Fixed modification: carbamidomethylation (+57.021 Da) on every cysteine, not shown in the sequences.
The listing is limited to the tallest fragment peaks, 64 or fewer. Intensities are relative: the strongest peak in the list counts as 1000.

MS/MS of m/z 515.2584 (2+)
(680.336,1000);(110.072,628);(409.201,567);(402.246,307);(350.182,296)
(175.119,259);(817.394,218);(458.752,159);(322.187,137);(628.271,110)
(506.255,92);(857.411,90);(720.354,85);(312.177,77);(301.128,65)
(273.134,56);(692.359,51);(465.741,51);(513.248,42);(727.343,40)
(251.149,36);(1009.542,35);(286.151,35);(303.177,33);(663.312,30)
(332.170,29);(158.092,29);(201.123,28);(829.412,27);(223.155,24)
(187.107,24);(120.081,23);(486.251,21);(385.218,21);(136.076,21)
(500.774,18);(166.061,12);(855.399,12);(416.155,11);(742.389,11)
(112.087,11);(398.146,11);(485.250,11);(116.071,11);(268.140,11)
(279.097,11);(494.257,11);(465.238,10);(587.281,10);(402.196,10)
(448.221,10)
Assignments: 110.072 = immonium H, 112.087 = immonium R-NH3, 136.076 = immonium Y, 158.092 = y1-NH3, 175.119 = y1, 223.155 = int LH-CO, 251.149 = int LH, 273.134 = int HY-CO, 279.097 = int YD, 286.151 = y2-NH3, 301.128 = int HY, 303.177 = y2, 322.187 = a3, 332.170 = b3-H2O, 350.182 = b3, 385.218 = y3-NH3, 402.246 = y3, 409.201 = y6^2, 416.155 = int HYD, 465.741 = y7^2, 485.250 = a4, 506.255 = p-H2O^2, 513.248 = b4, 628.271 = b5, 663.312 = y5-NH3, 680.336 = y5, 727.343 = b6, 817.394 = y6, 855.399 = b7
What it could be: {"[Acetyl]-GLHYDVQR": "high"}
PTMs: acetylation on the N-terminus
Protein: 5'-nucleotidase domain-containing protein 3 (NT5DC3, Q86UY8)
Location: 149-156
Organism: Homo sapiens
Residues the ladder does not order: none

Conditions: The analysed material came from Homo sapiens. The enzyme used for digestion was trypsin. Dissociation method: HCD.